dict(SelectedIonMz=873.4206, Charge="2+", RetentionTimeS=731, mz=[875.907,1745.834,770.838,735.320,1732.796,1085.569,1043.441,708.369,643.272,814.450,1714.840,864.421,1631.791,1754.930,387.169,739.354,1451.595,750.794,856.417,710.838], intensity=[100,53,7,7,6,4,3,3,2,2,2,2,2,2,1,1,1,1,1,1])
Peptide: NPSSSSTPSSPSSPTGLR
Reliability: low, 60%
Alternatives: anything else - low, 40%
Measured neutral mass: 1744.827 Da
Fragment assignments: 814.450 y8; 1085.569 y11; 1631.791 y17; 643.272 b7-H2O; 864.421 p-H2O++; 1745.834 p

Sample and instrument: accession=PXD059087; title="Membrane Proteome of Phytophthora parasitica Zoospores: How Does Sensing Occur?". The sample analysed here came from Phytophthora nicotianae. Sample conditions: material: zoospore flagella membrane fraction; time: zoospore stage; medium: V8 liquid medium, then 2% water agar for 7 days, zoospores released in water; extract: membrane-enriched (Mem-PER), SDS-PAGE gel band in-gel tryptic digest. The digesting enzyme was trypsin. The spectra were recorded on timsTOF Pro.